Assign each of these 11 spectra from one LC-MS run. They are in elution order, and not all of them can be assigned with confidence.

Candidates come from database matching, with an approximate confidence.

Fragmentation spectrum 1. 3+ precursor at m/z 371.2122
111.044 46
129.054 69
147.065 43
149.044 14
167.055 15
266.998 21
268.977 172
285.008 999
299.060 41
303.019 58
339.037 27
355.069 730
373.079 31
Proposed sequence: NKAPIADVAGR (prob. 0.60)
Annotation: no assignments

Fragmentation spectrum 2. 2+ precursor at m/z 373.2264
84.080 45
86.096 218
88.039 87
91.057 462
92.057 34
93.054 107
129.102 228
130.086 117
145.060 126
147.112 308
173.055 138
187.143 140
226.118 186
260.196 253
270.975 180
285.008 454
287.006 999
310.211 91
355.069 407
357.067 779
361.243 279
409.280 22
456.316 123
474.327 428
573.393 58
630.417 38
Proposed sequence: DGVLTIK (prob. 0.99)
Modified residues: none | Intensity explained: 39% | Cleavages seen: 6 of 6 | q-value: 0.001 | Source protein: Heat shock protein hspX (hspX, I7FFV0) | Residues: 71-77
Annotation:
mz,ion
84.080,imm(K-NH3)
86.096,imm(L/I)
88.039,a1
129.102,y1-H2O
130.086,y1-NH3
145.060,a2
147.112,y1
173.055,b2
260.196,y2
361.243,y3
456.316,y4-H2O
474.327,y4
573.393,y5
630.417,y6

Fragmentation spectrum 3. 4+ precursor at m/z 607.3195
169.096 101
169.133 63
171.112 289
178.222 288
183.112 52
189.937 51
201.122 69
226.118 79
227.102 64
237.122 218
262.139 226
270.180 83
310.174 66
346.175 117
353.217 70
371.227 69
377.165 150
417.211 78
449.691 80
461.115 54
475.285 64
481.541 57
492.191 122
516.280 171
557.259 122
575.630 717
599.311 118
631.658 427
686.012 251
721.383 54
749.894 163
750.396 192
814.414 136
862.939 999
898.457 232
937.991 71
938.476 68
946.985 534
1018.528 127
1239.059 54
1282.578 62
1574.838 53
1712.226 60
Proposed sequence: AVVTYPAPEGSVSDEKLAHTLNK (prob. 0.90)
Modified residues: none | Intensity explained: 69% | Cleavages seen: 10 of 22 | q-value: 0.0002 | Source protein: ABC transporter domain protein (MSMEI_3568, I7GA58) | Residues: 509-531
Annotation:
mz,ion
169.096,internal PA
171.112,b2
183.112,internal VT-H2O
201.122,internal VT
227.102,internal PE
270.180,b3
353.217,b4-H2O
371.227,b4
475.285,y4
516.280,b5-H2O
575.630,y16+++
599.311,y17+++
631.658,y18+++
686.012,y19+++
721.383,y13++
749.894,y14++
750.396,y14++ isotope
814.414,y15++
862.939,y16++
898.457,y17++
938.476,y18-NH3++
946.985,y18++

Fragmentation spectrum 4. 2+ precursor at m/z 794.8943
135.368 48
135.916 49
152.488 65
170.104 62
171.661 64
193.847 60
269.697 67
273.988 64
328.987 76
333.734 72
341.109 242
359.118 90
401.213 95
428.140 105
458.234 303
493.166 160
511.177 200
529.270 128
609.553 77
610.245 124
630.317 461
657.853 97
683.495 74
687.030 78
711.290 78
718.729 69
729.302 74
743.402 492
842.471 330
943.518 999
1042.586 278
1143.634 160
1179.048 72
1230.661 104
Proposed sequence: EGGDSTVTVLTAGPER (prob. 0.99)
Modified residues: none | Intensity explained: 70% | Cleavages seen: 10 of 15 | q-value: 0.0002 | Source protein: Electron transfer flavoprotein subunit beta (etfB, I7G6A9) | Residues: 54-69
Annotation:
mz,ion
341.109,b4-H2O
359.118,b4
401.213,y3
428.140,b5-H2O
458.234,y4
529.270,y5
630.317,y6
729.302,b8-H2O
743.402,y7
842.471,y8
943.518,y9
1042.586,y10
1143.634,y11
1230.661,y12

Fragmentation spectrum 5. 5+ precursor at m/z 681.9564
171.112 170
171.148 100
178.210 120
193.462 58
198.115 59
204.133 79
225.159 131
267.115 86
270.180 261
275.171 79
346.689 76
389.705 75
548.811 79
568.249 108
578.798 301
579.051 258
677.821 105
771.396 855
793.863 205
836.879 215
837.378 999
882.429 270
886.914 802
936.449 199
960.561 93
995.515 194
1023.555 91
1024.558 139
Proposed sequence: QGPGVVTAGDIVPPAGVTVHNPDMHIATLNDKGK (prob. 0.60)
Annotation:
mz,ion
204.133,y2
548.811,y10++
771.396,y22+++
882.429,b10
995.515,b11

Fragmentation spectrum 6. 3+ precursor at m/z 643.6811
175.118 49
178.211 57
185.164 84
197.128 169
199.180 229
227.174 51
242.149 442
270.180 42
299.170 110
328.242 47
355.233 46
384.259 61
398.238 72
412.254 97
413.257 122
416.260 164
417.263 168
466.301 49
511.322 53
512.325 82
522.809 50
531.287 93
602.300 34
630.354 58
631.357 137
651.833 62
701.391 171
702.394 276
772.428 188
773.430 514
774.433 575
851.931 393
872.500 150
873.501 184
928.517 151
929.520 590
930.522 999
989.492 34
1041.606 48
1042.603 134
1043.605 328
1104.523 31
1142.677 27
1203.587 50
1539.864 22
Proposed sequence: LITGIEVVDEATQRDAAK (prob. 0.90)
Modified residues: none | Intensity explained: 12% | Cleavages seen: 5 of 17 | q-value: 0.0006 | Source protein: Hydroxymethylpyrimidine/phosphomethylpyrimidine kinase (thiD, A0QQP1) | Residues: 156-173
Annotation:
mz,ion
199.180,a2
227.174,b2
602.300,y11++
651.833,y12++
851.931,y16++
989.492,y9
1104.523,y10
1203.587,y11

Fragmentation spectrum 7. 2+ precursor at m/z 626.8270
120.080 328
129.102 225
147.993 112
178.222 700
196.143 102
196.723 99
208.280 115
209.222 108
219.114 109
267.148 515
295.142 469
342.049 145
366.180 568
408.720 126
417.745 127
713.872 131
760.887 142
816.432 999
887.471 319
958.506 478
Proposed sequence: FFAAPGTWTVR (prob. 0.90)
Modified residues: none | Intensity explained: 66% | Cleavages seen: 3 of 10 | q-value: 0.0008 | Source protein: Uncharacterized protein MSMEG_5790/MSMEI_5637 (MSMEG_5790, A0R4D0) | Residues: 53-63
Annotation:
mz,ion
120.080,imm(F)
219.114,internal FA
267.148,a2
295.142,b2
366.180,b3
408.720,y7++
816.432,y7
887.471,y8
958.506,y9

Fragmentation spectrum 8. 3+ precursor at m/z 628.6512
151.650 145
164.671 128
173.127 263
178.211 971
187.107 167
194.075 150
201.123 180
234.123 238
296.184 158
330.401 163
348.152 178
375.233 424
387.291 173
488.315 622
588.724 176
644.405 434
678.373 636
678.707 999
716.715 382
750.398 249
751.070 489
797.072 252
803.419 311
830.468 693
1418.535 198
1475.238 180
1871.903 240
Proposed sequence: YDLSEPYSVGEGVIVTR (prob. 0.90)
Modified residues: none | Intensity explained: 29% | Cleavages seen: 5 of 16 | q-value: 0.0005
Annotation:
mz,ion
348.152,internal PYS
375.233,y3
488.315,y4
644.405,y6
803.419,y15++
830.468,y8

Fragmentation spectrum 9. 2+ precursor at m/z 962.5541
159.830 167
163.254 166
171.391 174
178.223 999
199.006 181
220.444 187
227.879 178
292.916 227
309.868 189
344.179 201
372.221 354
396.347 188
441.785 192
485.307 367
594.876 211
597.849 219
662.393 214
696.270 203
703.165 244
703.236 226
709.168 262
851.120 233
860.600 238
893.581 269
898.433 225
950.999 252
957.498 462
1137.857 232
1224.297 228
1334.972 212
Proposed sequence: IETLGTSSEIPVLVLPAGK (prob. 0.60)
Annotation:
mz,ion
344.179,b3
372.221,y4
485.307,y5
893.581,y9

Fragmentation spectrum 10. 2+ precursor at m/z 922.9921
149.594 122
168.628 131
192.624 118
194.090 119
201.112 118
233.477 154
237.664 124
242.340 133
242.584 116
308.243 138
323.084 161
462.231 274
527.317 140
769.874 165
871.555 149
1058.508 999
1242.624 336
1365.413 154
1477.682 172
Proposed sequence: FSGVLVALPVDVADTGER (prob. 0.60)
Annotation:
mz,ion
462.231,y4
1058.508,y10
1242.624,y12

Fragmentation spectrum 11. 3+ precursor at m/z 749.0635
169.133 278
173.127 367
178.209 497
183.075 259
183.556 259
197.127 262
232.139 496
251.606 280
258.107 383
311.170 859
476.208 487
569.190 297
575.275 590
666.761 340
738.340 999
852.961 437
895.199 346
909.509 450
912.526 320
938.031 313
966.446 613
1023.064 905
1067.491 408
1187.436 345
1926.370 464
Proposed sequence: EAGVPVLLNTALTDLYVEDGR (prob. 0.90)
Modified residues: none | Intensity explained: 42% | Cleavages seen: 7 of 20 | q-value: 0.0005 | Source protein: 3-oxosteroid 1-dehydrogenase (ksdD, A0R4S9) | Residues: 221-241
Annotation:
mz,ion
169.133,internal VP-CO
183.075,b2-H2O
197.127,internal VP
232.139,y2
258.107,b3
476.208,y4
575.275,y5
738.340,y6
966.446,y8
1067.491,y9

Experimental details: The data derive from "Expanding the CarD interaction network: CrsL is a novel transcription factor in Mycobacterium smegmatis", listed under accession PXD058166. The sample material stems from Mycolicibacterium smegmatis. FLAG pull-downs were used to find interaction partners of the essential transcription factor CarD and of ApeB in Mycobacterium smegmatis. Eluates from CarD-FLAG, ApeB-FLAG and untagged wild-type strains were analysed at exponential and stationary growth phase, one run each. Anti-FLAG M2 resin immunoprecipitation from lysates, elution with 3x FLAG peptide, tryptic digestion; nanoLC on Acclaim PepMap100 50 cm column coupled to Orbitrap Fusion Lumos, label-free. Recorded for this sample: material: cells; genotype: CarD-FLAG; treatment: anhydrotetracycline induction; dose: 1 ng/mL anhydrotetracycline; time: stationary phase (24 h); medium: Middlebrook 7H9 with 0.2% glycerol and 0.05% Tween 80; extract: anti-FLAG immunoprecipitation eluate. The protease used was trypsin. Instrument: Orbitrap Fusion Lumos (fragmentation by HCD).